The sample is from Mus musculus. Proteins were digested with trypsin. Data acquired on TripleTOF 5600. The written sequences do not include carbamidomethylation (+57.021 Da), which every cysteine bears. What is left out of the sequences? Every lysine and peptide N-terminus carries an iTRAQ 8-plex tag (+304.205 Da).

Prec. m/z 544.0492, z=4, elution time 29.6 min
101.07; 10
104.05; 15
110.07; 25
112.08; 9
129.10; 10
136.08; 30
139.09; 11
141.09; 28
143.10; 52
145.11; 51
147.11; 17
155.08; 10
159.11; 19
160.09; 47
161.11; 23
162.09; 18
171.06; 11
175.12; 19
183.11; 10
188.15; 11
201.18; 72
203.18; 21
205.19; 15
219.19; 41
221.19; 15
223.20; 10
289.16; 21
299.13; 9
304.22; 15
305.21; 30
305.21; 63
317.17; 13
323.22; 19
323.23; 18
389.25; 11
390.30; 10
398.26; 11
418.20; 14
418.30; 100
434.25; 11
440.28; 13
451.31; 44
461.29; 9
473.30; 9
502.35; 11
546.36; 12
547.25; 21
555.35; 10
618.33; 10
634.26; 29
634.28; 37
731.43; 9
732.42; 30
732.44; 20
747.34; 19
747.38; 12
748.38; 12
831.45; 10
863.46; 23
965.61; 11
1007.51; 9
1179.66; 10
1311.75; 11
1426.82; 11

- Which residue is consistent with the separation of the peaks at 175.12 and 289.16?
  Between the peaks lies a gap of 114.04, matching asparagine (N), for which the residue mass is 114.04.

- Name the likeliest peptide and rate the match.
  LQGEMMKLSEENR (prob. 0.90)

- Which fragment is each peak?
  418.30 (b1), 305.21 (tag ion), 634.28 (y5), 732.42 (b4), 863.46 (b5), 289.16 (y2), 547.25 (y4), 175.12 (y1), 104.05 (imm M), 418.20 (y3), 546.36 (b2), 1426.82 (b7), 390.30 (a1), 101.07 (imm Q), 1179.66 (y7)

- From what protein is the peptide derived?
  Vesicle-associated membrane protein-associated protein A (Vapa, Q9WV55), residues 182 to 194.